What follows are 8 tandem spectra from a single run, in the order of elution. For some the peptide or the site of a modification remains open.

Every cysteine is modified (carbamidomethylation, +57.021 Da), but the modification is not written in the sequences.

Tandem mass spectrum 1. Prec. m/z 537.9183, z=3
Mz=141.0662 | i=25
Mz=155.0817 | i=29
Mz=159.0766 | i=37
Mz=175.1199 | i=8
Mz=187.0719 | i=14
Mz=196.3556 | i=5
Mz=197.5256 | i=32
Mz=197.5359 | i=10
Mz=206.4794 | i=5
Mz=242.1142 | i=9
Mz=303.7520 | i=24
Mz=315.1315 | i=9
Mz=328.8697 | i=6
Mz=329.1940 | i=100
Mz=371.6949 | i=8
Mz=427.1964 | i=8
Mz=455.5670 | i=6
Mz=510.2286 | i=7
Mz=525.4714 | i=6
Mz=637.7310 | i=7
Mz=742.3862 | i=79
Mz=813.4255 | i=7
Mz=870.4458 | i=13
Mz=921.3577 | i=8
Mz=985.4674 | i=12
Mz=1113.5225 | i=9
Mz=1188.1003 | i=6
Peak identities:
  175.1199 y1
  329.1940 y3
  742.3862 y7
  371.6949 y7^2+
  813.4255 y8
  870.4458 y9
  985.4674 y10
  1113.5225 y12
  187.0719 b2
  427.1964 y4-NH3
  159.0766 a2
  155.0817 PG internal
  242.1142 PGS internal
  315.1315 AGAD internal
Hits:
  GEPGSAGADGAP[Oxidation]GKDGPR	unlikely, 35%

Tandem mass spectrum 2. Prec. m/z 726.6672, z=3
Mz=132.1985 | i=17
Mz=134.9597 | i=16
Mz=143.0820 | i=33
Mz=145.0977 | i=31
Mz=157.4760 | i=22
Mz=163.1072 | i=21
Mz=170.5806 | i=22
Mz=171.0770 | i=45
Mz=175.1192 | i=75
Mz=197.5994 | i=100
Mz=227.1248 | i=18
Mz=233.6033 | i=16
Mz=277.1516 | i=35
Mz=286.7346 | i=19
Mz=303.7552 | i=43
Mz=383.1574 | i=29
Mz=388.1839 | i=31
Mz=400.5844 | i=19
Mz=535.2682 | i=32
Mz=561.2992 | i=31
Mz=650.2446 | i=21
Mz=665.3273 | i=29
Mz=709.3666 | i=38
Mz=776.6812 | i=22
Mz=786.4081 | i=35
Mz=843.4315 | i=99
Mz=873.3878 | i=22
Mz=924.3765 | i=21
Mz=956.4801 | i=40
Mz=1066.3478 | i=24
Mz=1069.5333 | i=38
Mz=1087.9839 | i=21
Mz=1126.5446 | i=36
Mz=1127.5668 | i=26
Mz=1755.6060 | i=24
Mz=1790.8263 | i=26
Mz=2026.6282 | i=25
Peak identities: -
Hits: not identified

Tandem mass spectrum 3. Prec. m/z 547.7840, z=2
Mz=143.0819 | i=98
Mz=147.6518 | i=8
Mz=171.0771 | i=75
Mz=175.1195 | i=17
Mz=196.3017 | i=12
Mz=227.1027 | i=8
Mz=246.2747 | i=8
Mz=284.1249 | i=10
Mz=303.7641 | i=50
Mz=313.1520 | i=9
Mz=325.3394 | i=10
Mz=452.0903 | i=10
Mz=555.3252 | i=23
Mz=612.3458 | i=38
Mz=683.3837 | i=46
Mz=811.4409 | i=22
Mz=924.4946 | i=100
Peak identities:
  175.1195 y1
  555.3252 y5
  612.3458 y6
  683.3837 y7
  811.4409 y9
  924.4946 y10
  171.0771 b2
  284.1249 b3
  143.0819 a2
  227.1027 P[Oxidation]P[Oxidation] internal
  313.1520 P[Oxidation]GAA internal
Hits:
  GP[Oxidation]P[Oxidation]GAAGPP[Oxidation]GLR	likely, 70%

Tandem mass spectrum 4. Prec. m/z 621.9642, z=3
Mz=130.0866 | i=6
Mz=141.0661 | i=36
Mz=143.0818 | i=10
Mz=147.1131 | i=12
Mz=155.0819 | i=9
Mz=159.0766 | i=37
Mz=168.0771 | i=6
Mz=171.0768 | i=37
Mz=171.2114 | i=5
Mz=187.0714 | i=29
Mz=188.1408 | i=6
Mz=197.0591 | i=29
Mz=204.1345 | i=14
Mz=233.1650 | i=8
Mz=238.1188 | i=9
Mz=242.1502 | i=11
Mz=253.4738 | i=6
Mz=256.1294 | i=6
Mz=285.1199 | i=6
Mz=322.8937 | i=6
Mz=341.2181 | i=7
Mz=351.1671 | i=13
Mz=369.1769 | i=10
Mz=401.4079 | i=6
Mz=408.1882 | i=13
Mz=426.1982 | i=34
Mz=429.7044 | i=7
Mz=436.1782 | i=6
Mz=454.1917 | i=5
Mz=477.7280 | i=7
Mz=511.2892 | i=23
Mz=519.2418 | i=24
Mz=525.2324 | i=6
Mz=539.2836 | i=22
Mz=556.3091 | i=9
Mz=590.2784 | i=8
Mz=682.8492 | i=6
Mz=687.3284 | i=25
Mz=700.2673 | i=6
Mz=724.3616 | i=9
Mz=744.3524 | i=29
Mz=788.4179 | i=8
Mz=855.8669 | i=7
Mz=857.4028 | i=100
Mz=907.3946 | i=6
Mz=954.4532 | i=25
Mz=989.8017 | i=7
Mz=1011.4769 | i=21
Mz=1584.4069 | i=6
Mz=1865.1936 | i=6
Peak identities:
  147.1131 y1
  204.1345 y2
  519.2418 y5
  590.2784 y6
  687.3284 y7
  744.3524 y8
  857.4028 y9
  954.4532 y10
  477.7280 y10^2+
  1011.4769 y11
  187.0714 b2
  454.1917 b5
  130.0866 y1-NH3
  436.1782 b5-H2O
  159.0766 a2
  426.1982 a5
  143.0818 P[Oxidation]G-CO internal
  155.0819 GP internal
  171.0768 P[Oxidation]G internal
  238.1188 GPT-H2O internal
  242.1502 IQ internal
  256.1294 GPT internal
  369.1769 P[Oxidation]GPT internal
  525.2324 P[Oxidation]GPAGE internal
  539.2836 P[Oxidation]GPTGI internal
Hits:
  GEP[Oxidation]GPTGIQGPP[Oxidation]GPAGEEGK	likely, 70%

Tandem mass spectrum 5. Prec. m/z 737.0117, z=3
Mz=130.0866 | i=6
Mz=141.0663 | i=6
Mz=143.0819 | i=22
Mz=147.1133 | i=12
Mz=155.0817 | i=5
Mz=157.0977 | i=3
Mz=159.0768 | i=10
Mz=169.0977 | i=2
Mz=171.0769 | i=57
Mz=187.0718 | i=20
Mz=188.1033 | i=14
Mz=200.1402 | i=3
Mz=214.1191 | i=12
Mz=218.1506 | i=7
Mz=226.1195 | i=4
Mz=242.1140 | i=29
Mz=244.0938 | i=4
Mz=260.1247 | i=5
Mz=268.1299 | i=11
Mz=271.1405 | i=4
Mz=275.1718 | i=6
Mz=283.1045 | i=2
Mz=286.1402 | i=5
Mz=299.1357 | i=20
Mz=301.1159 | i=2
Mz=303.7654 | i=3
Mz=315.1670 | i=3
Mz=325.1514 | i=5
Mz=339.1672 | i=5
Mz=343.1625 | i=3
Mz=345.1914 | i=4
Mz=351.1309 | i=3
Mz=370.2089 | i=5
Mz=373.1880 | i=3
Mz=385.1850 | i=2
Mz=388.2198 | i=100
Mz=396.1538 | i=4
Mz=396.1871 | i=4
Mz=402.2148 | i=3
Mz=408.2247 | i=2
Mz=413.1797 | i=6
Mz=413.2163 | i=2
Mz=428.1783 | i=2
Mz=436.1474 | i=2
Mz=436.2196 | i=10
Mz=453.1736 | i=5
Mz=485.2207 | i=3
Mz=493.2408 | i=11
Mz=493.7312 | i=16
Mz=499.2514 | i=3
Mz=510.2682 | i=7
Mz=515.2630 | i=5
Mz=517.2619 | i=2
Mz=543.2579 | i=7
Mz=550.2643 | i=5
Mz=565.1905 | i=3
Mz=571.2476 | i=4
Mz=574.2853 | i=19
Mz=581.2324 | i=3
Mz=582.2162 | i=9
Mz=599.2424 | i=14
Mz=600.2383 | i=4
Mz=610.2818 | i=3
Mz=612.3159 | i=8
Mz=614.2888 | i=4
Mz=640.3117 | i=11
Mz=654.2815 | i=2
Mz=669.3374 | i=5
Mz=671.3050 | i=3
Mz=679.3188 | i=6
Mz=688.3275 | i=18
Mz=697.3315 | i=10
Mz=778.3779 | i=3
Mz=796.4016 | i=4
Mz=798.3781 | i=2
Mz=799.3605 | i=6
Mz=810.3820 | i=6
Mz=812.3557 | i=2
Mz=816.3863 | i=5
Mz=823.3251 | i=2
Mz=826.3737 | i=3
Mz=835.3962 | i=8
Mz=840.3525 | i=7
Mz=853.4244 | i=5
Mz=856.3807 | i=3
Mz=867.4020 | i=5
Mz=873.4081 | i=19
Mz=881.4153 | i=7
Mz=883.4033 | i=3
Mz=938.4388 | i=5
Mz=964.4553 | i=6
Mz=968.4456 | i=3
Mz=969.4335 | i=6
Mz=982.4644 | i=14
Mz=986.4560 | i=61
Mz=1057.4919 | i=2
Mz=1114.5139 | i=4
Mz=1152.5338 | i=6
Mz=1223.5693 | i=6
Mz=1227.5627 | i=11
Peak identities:
  147.1133 y1
  218.1506 y2
  275.1718 y3
  388.2198 y4
  517.2619 y5
  574.2853 y6
  688.3275 y7
  816.3863 y8
  873.4081 y9
  986.4560 y10
  493.7312 y10^2+
  1057.4919 y11
  1114.5139 y12
  1227.5627 y13
  614.2888 y13^2+
  187.0718 b2
  286.1402 b3
  343.1625 b4
  610.2818 b7
  778.3779 b9
  835.3962 b10
  982.4644 b11
  1152.5338 b13
  1223.5693 b14
  130.0866 y1-NH3
  200.1402 y2-H2O
  370.2089 y4-H2O
  499.2514 y5-H2O
  671.3050 y7-NH3
  798.3781 y8-H2O
  799.3605 y8-NH3
  856.3807 y9-NH3
  968.4456 y10-H2O
  969.4335 y10-NH3
  485.2207 y10-NH3^2+
  268.1299 b3-H2O
  325.1514 b4-H2O
  964.4553 b11-H2O
  159.0768 a2
  315.1670 a4
  143.0819 P[Oxidation]G-CO internal
  155.0817 GP internal
  157.0977 VG internal
  169.0977 PA internal
  171.0769 P[Oxidation]G internal
  226.1195 GPA internal
  242.1140 P[Oxidation]GA internal
  283.1045 NGE-H2O internal
  299.1357 P[Oxidation]GQ internal
  301.1159 NGE internal
  339.1672 P[Oxidation]GPA internal
  373.1880 PAGF internal
  396.1871 P[Oxidation]GPAG internal
  413.1797 P[Oxidation]GQN internal
  436.2196 PP[Oxidation]GPA internal
  493.2408 PP[Oxidation]GPAG internal
  543.2579 P[Oxidation]GPAGF internal
  599.2424 P[Oxidation]GQNGE internal
Hits:
  GEVGPP[Oxidation]GPAGFP[Oxidation]GAP[Oxidation]GQNGEP[Oxidation]GAK	likely, 70%

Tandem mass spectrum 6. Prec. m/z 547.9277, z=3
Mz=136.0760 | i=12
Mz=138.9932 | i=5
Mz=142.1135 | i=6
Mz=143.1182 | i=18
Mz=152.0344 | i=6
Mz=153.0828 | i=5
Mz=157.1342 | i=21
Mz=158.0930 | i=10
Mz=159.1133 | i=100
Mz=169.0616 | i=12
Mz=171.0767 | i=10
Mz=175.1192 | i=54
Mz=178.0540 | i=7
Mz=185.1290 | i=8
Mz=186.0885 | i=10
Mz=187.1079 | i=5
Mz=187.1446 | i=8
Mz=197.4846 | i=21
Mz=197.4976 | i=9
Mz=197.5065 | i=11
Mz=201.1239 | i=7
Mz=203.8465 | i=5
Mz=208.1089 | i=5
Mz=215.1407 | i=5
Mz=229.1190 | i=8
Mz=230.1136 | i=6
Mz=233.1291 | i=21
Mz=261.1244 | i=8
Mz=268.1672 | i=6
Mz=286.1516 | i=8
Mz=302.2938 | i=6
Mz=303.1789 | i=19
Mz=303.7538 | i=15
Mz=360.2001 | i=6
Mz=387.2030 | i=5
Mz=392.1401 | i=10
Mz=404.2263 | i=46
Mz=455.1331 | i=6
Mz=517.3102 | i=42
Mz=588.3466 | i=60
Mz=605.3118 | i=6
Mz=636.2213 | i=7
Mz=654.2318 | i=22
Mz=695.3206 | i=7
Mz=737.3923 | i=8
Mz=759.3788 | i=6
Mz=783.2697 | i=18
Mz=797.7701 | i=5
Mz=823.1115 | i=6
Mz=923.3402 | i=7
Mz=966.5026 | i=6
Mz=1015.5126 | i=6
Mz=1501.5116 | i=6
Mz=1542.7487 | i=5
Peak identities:
  175.1192 y1
  303.1789 y2
  404.2263 y3
  517.3102 y4
  588.3466 y5
  187.1079 b2
  455.1331 b4
  654.2318 b6
  783.2697 b7
  158.0930 y1-NH3
  286.1516 y2-NH3
  387.2030 y3-NH3
  636.2213 b6-H2O
  923.3402 b9-H2O
  159.1133 a2
  157.1342 LA-CO internal
  185.1290 LA internal
  187.1446 LT-CO internal
  201.1239 SL internal
  215.1407 LT internal
  230.1136 TQ internal
Hits:
  SVEDAQEASLALTQR plus an aluminium ion in place of three protons (+23.958 Da), site not determined	probable, 90%

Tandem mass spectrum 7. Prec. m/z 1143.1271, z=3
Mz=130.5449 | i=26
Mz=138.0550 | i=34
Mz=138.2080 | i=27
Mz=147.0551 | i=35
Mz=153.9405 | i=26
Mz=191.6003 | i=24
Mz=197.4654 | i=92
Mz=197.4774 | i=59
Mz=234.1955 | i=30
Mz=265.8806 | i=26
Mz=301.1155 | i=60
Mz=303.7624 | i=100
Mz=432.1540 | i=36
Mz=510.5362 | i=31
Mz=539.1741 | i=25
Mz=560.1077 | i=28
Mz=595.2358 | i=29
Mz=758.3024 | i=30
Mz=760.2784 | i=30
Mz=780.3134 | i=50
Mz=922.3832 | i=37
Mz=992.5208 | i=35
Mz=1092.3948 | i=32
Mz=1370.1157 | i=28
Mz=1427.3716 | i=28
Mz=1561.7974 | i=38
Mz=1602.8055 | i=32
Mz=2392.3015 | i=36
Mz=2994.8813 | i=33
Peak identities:
  595.2358 y4
  780.3134 y6
  922.3832 y8
  301.1155 b3
  432.1540 b4
Hits:
  DGQMPEPIGCGCDPQGSISNQCDAAGQCQCK at M+2	possible, 55%

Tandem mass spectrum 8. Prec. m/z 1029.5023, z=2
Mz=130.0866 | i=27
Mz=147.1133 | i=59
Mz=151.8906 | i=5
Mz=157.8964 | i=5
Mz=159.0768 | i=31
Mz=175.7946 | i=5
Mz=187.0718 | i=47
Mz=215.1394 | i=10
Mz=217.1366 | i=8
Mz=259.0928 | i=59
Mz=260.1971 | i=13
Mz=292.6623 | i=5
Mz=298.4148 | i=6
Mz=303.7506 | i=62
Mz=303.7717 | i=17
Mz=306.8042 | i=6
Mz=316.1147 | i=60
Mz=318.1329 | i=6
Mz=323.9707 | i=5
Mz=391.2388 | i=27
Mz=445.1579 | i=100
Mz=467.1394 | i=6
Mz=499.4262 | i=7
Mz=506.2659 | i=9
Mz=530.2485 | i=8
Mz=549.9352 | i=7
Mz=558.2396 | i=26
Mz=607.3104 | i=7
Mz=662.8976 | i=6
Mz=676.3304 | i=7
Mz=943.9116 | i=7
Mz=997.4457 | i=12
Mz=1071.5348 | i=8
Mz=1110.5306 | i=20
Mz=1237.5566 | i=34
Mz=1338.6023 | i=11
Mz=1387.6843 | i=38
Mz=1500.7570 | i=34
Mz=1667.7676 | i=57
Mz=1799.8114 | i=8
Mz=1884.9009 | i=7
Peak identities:
  147.1133 y1
  260.1971 y2
  391.2388 y3
  506.2659 y4
  607.3104 y5
  1071.5348 y9
  1387.6843 y12
  1500.7570 y13
  187.0718 b2
  316.1147 b3
  445.1579 b4
  558.2396 b5
  1237.5566 b11
  1338.6023 b12
  1667.7676 b15
  130.0866 y1-NH3
  159.0768 a2
  530.2485 a5
  215.1394 TI internal
  259.0928 EE internal
Hits:
  DAEEIISQTIDTITDMIK + a sodium ion in place of a proton (+21.982 Da) (site open)	probable, 90%

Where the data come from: Species: Equus caballus. Label-free proteomics of horse cheek tooth dental pulp to characterise protein changes with ageing and dental disease. Teeth came from mature adult, old healthy and diseased (apical infection) horses, with old healthy teeth as age-matched controls for disease. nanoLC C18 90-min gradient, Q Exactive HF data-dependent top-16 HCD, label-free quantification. Sample details: material: dental pulp of cheek tooth; extract: guanidine hydrochloride extract. Digested with trypsin. Data were collected on Q Exactive HF.